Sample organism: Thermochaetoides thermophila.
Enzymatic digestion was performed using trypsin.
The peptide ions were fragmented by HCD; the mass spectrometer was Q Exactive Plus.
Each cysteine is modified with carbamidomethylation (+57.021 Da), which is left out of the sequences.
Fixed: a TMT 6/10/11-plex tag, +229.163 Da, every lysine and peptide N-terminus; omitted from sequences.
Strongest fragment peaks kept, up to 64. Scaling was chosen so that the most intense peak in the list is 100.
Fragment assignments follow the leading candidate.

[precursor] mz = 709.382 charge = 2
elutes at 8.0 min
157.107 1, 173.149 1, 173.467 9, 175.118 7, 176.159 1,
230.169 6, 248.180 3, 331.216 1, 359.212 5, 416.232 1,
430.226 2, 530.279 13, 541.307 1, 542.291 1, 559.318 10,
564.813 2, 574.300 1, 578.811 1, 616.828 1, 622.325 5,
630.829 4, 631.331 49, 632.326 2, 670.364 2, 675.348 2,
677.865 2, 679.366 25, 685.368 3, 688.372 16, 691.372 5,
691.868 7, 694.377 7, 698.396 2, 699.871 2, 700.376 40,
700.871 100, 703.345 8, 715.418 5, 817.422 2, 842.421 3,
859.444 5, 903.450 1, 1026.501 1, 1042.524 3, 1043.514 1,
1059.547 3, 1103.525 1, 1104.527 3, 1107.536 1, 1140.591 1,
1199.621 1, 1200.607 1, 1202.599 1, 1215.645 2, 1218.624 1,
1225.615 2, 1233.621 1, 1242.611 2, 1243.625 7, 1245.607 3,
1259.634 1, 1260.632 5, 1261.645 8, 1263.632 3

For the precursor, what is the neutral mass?
The m/z less the proton mass (1.00728), all multiplied by 2, is 1416.749 Da.

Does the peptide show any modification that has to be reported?
No, nothing to report.

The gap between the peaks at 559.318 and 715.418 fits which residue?
A difference of 156.100 is observed; it matches arginine (R), residue mass 156.101.

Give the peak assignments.
175.12: y1
559.32: y5
715.42: y6
1059.55: y10
530.28: y10++
359.21: b1
416.23: b2
574.30: b4
703.35: b5
859.44: b6
430.23: b6++
578.81: b9++
622.33: b10++
157.11: y1-H2O
541.31: y5-H2O
542.29: y5-NH3
698.40: y6-NH3
1042.52: y10-NH3
842.42: b6-NH3
1026.50: b8-NH3
331.22: a1
675.35: a5
700.38: parent-H2O++
700.87: parent-NH3++
230.17: whole tag

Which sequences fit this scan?
EGSAERPSLSR (0.99)

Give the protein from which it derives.
Zn(2)-C6 fungal-type domain-containing protein (CTHT_0050850, G0SD53, Chaetomium thermophilum), residues 647 to 657.

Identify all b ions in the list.
b1, b2, b4, b5, b6, b9 and b10.

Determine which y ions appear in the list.
y1, y5, y6 and y10.

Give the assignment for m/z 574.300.
m/z 574.300 = b4; the first 4 residues (EGSA), charge 1+.